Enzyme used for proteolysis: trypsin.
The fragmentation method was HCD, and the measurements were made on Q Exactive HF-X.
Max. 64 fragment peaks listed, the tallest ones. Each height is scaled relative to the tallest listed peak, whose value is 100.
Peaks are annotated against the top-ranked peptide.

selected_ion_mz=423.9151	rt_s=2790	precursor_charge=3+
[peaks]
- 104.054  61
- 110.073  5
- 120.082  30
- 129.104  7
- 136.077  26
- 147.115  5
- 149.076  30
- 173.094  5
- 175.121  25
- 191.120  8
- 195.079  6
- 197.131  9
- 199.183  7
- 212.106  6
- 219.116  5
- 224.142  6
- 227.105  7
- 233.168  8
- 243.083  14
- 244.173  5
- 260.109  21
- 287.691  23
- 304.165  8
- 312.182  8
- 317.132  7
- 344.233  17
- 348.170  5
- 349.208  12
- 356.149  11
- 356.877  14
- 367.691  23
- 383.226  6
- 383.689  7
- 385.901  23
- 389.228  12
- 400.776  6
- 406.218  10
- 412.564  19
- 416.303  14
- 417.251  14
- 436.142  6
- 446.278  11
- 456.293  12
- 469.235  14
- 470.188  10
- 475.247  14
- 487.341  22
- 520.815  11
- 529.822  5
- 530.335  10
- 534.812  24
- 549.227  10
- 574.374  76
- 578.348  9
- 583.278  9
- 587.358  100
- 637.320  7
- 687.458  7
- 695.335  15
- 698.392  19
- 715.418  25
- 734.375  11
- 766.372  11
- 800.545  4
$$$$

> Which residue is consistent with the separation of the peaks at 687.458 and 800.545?
The spacing comes out at 113.087. That corresponds to leucine or isoleucine (L/I), residue mass 113.084.

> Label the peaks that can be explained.
y1 +K	147.115
y3 +LR	416.303
y4 +A	487.341
y4++	244.173
y5 +S	574.374
y5++	287.691
y6 +I	687.458
y6++	344.233
y7 +L	800.545
y7++	400.776
y9++ +EE	529.822
y10++ +P	578.348
y10+++	385.901
b2 +NP	212.106
b4 +EE	470.188
b5 +L	583.278
y1-H2O	129.104
y8-H2O++	456.293
y9-H2O++	520.815
b2-NH3	195.079
b7-NH3	766.372
internal PEE	356.149
internal PEEL	469.235

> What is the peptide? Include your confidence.
NPEELISALRK [0.99]